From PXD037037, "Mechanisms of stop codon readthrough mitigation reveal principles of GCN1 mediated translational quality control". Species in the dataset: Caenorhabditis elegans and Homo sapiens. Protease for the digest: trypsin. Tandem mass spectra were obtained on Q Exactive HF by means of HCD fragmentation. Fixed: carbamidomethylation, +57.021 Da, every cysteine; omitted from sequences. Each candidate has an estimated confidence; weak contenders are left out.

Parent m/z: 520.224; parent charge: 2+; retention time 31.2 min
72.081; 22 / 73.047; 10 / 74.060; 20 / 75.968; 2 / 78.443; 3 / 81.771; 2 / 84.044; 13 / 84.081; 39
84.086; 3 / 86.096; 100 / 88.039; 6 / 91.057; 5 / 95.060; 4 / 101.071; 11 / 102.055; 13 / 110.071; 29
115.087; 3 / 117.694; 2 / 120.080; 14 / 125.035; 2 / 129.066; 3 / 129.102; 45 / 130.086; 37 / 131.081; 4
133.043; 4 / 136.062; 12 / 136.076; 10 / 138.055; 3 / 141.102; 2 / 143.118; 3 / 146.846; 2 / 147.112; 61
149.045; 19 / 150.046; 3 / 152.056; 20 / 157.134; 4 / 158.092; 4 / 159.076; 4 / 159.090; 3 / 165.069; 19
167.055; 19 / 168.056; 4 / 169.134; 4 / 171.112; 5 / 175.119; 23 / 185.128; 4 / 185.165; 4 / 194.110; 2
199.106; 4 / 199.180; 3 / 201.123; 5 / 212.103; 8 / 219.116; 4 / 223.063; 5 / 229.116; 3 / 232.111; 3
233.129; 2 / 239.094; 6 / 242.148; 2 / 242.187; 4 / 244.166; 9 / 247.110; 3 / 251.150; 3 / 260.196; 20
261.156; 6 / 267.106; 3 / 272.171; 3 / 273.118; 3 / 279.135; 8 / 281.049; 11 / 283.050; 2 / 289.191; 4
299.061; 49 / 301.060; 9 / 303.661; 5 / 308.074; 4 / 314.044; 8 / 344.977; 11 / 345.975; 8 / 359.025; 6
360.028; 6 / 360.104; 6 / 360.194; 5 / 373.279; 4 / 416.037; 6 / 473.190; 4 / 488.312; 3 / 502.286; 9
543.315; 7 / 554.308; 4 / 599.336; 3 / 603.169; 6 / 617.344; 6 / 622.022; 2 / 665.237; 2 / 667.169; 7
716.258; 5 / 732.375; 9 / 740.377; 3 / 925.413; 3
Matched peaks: y1 147.112, y2 260.196, y3 373.279, y4 488.312, y5 617.344, y6 732.375, b2 308.074, b5 667.169, y1-H2O 129.102, y1-NH3 130.086, y2-H2O 242.187, y5-H2O 599.336, b5-CH4SO 603.169, b6-CH4SO 716.258, internal DED 360.104, internal DEDI 473.190, E-H2O immonium 84.044, K-NH3 immonium 84.081, L/I immonium 86.096, D immonium 88.039, E immonium 102.055, C(cam) immonium 133.043
Best match: M(ox)CDEDIIK [99%]
PTMs: oxidation on M1
Theoretical neutral mass: 1038.4362 Da
Bonds covered: 6 of 7
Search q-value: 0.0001
Source protein: E3 ISG15--protein ligase HERC5 (HERC5, Q9UII4)
Position in protein: 891-898
Order not shown by the fragments: M1-C2